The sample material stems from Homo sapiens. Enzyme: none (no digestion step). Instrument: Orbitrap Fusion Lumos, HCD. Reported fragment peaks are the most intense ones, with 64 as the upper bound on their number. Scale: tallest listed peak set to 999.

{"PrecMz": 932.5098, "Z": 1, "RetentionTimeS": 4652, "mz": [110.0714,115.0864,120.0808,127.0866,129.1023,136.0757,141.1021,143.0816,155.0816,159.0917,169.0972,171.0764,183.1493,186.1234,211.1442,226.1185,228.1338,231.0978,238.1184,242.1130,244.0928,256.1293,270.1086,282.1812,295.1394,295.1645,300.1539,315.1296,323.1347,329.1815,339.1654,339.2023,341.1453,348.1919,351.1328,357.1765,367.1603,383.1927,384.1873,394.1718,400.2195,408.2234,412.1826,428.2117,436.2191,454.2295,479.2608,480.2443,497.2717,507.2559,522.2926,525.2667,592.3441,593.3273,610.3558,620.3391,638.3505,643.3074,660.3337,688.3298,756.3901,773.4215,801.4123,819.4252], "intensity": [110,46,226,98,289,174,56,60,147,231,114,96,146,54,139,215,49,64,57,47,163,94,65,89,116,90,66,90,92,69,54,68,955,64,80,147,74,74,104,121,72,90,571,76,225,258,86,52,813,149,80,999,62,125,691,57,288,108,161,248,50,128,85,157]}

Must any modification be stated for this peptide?
No, nothing to report.

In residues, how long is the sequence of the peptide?
9 residues long.

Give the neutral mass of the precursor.
It is 931.503 Da, since (m/z − 1.00728) × 1 gives that value.

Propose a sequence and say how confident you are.
  LPAGDALYL - 0.99

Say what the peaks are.
- y2, 295.1645
- y8, 819.4252
- b2, 211.1442
- b3, 282.1812
- b4, 339.2023
- b5, 454.2295
- b6, 525.2667
- b7, 638.3505
- b8, 801.4123
- b5-18, 436.2191
- b6-18, 507.2559
- b7-18, 620.3391
- a2, 183.1493
- a6, 497.2717
- a7, 610.3558
- a8, 773.4215
- int PAG, 226.1185
- int AGD, 244.0928
- int DAL, 300.1539
- int AGDA, 315.1296
- int PAGD, 341.1453
- int ALY, 348.1919
- int GDAL, 357.1765
- int PAGDA, 412.1826
- immonium Y, 136.0757

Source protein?
Rho guanine nucleotide exchange factor 2 (ARHGEF2, Q92974), residues 887 to 895.

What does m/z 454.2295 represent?
The ion b5 accounts for m/z 454.2295: the first 5 residues (LPAGD), charge 1+.